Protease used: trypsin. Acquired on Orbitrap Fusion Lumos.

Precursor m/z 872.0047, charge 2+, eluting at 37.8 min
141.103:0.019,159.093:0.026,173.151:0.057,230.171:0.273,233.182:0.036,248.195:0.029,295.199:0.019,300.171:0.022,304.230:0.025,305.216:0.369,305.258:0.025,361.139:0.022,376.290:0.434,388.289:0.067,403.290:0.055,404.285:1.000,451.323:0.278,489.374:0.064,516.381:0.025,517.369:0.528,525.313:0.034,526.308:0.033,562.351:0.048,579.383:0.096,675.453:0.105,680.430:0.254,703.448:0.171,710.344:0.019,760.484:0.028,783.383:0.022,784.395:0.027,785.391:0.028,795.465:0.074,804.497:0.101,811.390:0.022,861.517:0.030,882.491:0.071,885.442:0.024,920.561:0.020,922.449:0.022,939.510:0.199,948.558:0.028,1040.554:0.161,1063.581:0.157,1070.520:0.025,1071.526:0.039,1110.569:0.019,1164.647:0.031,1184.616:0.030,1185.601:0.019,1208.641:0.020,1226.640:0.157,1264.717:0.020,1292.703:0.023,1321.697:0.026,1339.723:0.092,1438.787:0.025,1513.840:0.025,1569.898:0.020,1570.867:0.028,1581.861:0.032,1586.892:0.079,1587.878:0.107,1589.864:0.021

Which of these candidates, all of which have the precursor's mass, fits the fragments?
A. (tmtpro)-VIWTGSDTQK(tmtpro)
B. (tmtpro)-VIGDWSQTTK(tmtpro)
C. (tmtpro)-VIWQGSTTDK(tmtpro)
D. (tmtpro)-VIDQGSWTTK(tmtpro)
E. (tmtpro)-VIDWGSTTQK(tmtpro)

Answer A: (tmtpro)-VIWTGSDTQK(tmtpro). Count of matched b and y ions: 16 for A, 6 for B, 8 for C, 6 for D and 9 for E.

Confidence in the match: 0.99
Fragment assignments: {"y1 +K(tmtpro)": 451.323, "y2 +Q": 579.383, "y3 +T": 680.430, "y4 +D": 795.465, "y5 +S": 882.491, "y6 +G": 939.510, "y7 +T": 1040.554, "y8 +W": 1226.640, "y9 +I": 1339.723, "b1 +(tmtpro)-V": 404.285, "b2 +I": 517.369, "b3 +W": 703.448, "b4 +T": 804.497, "b5 +G": 861.517, "b6 +S": 948.558, "b7 +D": 1063.581, "y2-NH3": 562.351, "y8-H2O": 1208.641, "a1": 376.290, "a2": 489.374, "a3": 675.453, "a6": 920.561, "internal IW": 300.171, "internal TGSD": 361.139, "immonium W": 159.093, "tag ion": 305.216}